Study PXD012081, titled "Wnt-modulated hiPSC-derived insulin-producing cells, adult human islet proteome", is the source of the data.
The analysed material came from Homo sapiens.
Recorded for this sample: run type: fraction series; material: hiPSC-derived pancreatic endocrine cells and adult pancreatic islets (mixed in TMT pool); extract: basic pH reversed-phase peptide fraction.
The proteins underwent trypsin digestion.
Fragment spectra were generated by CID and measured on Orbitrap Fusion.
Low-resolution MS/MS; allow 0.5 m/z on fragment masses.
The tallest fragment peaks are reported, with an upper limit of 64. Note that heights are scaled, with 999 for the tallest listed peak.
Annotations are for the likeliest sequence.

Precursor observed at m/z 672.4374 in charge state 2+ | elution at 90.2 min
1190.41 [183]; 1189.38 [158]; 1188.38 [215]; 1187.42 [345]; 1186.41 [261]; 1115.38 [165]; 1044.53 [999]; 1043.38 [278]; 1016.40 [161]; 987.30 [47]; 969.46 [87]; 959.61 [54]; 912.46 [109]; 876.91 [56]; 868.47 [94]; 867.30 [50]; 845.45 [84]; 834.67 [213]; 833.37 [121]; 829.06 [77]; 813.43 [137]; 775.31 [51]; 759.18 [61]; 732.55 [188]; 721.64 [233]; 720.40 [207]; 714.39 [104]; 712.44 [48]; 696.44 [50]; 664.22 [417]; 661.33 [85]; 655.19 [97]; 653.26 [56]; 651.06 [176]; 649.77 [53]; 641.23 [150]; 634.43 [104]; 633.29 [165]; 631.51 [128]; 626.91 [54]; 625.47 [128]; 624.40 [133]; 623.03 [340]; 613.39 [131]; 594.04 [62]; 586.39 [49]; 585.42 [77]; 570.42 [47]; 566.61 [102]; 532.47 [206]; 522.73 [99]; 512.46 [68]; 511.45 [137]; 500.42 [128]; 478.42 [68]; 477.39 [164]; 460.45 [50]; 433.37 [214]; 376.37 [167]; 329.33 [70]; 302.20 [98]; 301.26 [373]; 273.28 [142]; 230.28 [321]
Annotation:
* 376.37 = y1 +K(+229.16)
* 477.39 = y2 +T
* 633.29 = y4 +GV
* 720.40 = y5 +S
* 833.37 = y6 +I
* 301.26 = b1 +(+229.16)-A
* 511.45 = b3 +PI
* 624.40 = b4 +I
* 460.45 = y2-NH3
* 273.28 = a1
* 478.42 = y2 iso1
Peptide candidates:
1. (+229.16)-APIISGVTK(+229.16)	0.99
Molecular formula: C56[13C]8H112N12[15N]2O16; Intensity explained: 18%; Bond coverage: 6 of 8; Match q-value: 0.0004; Protein: Tubulin polymerization-promoting protein (TPPP, O94811); Position in protein: 148-156; Taxon: Homo sapiens; Measured neutral mass: 1342.860 Da